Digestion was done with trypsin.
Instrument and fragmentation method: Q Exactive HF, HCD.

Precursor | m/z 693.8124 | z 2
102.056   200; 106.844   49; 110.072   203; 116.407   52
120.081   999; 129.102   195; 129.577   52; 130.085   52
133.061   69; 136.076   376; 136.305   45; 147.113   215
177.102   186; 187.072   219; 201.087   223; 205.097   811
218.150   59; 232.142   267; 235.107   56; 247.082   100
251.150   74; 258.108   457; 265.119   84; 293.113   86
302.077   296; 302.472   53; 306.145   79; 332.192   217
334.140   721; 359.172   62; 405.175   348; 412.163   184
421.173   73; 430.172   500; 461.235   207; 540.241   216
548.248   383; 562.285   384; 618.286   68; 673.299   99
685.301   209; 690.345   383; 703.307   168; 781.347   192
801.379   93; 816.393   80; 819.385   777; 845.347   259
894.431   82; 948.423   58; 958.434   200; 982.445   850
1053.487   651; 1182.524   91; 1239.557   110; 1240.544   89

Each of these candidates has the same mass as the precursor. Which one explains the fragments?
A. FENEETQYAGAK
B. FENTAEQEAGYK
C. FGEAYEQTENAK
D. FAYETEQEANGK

C. Matched b and y ions stand at 3 for A, 2 for B, 14 for C and 2 for D.

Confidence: near certain
Identified fragments: {"immonium E": 102.056, "immonium F": 120.081, "y1-H2O+": 129.102, "y1-NH3+": 130.085, "immonium Y": 136.076, "y1+": 147.113, "a2+": 177.102, "int GE": 187.072, "int EA": 201.087, "b2+": 205.097, "y2+": 218.150, "int AY": 235.107, "int EQ": 258.108, "int YE-CO": 265.119, "int YE": 293.113, "a3+": 306.145, "y3+": 332.192, "b3+": 334.140, "b4+": 405.175, "int YEQ": 421.173, "y4+": 461.235, "y5+": 562.285, "precursor-NH3++": 685.301, "y6+": 690.345, "y7-H2O+": 801.379, "y7+": 819.385, "y8+": 982.445, "y9+": 1053.487, "y10+": 1182.524, "y11+": 1239.557}